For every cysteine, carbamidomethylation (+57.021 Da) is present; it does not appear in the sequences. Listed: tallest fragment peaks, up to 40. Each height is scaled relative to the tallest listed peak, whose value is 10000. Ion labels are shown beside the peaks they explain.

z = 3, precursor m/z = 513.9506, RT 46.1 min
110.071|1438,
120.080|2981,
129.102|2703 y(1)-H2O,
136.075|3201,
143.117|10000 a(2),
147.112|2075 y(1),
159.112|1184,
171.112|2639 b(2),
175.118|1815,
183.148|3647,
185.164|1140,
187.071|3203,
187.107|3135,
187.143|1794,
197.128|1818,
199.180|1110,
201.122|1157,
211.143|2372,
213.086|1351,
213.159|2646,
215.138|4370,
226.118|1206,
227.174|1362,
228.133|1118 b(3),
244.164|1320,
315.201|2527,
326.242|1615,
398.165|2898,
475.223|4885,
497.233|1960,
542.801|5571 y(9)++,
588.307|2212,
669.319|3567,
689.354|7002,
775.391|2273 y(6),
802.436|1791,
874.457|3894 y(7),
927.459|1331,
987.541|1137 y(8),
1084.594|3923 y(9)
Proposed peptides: {"GLGEVPIVDDELRK": 0.99}
Modified residues: none
Chemical formula: C67H114N18O23
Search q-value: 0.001

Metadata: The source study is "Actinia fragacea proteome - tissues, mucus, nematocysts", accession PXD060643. Organism: Actinia fragacea. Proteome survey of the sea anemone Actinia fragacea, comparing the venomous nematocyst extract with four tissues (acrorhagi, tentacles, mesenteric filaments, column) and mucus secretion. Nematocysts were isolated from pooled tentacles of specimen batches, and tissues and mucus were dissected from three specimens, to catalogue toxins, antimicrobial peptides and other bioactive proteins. Experimental condition: extract: SDT buffer protein extract, trypsin digest. The digesting enzyme was trypsin. Data were collected with HCD fragmentation on Q Exactive HF.